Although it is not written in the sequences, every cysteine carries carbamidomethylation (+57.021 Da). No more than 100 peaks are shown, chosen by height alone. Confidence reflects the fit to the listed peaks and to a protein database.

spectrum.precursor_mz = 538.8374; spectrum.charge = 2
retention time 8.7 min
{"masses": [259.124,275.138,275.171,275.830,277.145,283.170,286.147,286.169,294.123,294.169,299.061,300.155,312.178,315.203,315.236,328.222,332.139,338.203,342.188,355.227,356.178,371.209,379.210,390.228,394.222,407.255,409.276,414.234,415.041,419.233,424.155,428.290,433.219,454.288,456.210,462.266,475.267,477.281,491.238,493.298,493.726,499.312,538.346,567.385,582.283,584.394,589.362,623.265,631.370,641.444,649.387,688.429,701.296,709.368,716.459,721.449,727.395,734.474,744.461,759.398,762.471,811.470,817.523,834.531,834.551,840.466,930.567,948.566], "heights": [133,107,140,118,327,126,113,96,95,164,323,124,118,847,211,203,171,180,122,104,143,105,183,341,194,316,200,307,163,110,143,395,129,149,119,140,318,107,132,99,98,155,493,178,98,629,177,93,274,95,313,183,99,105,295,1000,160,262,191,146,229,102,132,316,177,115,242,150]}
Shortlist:
1. ELLHRIPAK: 0.99
PTMs: none | Molecular formula: C49H85N15O12 | Matched intensity: 41% | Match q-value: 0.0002 | Residues whose order the peaks leave open: E1-L2, P7-A8
Assigned peaks:
* 315.203 = y3
* 328.222 = a3
* 338.203 = b3-H2O
* 407.255 = internal LHR
* 428.290 = y4
* 475.267 = b4-H2O
* 584.394 = y5
* 631.370 = b5-H2O
* 649.387 = b5
* 721.449 = y6
* 734.474 = a6
* 744.461 = b6-H2O
* 762.471 = b6
* 817.523 = y7-NH3
* 834.531 = y7
* 930.567 = b8

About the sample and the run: Material from Hordeum vulgare was analysed. The study characterises the proteome of barley mitotic metaphase chromosomes purified by flow cytometric sorting, testing several nuclease-assisted protein extraction and peptide fractionation protocols. Enrichment of chromosomal proteins was assessed against the original root-tip homogenate and the chromosome-depleted fraction. The sample: strain: Morex. Enzymatic digestion was performed using trypsin. The instrument used was maXis.